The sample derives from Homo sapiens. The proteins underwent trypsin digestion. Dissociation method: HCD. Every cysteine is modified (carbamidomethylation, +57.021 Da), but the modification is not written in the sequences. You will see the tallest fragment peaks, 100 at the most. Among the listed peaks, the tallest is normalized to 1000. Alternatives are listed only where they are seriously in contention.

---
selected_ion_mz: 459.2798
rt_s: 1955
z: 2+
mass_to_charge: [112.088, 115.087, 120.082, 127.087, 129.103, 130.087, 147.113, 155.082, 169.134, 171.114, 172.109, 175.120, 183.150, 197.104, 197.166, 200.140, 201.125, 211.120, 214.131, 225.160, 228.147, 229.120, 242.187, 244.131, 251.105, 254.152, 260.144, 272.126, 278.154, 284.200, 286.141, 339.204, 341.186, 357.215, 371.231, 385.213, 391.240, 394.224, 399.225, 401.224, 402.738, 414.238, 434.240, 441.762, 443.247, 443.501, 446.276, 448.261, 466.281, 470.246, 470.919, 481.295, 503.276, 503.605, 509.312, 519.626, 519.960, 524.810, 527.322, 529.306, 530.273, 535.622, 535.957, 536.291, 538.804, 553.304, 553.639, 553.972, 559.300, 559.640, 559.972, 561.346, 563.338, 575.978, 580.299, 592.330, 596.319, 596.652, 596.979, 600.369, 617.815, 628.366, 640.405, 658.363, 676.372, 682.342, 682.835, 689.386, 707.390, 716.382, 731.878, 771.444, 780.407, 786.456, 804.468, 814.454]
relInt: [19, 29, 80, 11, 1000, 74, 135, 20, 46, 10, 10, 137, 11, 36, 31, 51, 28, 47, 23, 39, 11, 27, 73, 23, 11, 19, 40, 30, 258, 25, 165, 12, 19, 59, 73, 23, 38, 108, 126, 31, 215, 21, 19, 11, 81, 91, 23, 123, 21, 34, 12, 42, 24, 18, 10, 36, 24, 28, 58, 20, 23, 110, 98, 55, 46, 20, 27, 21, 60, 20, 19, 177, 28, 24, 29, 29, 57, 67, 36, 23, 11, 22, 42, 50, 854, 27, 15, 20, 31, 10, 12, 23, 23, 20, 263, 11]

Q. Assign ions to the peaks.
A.
- y1+, 147.113
- y2+, 278.154
- y3+, 391.240
- y4+, 448.261
- y5+, 561.346
- y6+, 676.372
- y7+, 804.468
- y7++, 402.738
- b2+, 242.187
- b3+, 357.215
- b5+, 527.322
- b6+, 640.405
- b7+, 771.444
- y1-H2O+, 129.103
- y1-NH3+, 130.087
- y2-H2O+, 260.144
- y6-H2O+, 658.363
- y7-H2O+, 786.456
- y7-NH3++, 394.224
- b2-NH3+, 225.160
- b3-H2O+, 339.204
- b5-H2O+, 509.312
- internal-LG, 171.114
- internal-DL-CO, 201.125
- internal-DL, 229.120
- internal-KD, 244.131
- internal-LGI, 284.200
- internal-DLG, 286.141
- internal-DLGI, 399.225
- internal-KDLG, 414.238

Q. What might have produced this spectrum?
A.
1. LKDLGIMK [confident]

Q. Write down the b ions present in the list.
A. b2, b3, b5, b6 and b7.

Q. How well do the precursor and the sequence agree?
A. Computed m/z 459.2781, giving +3.8 ppm error.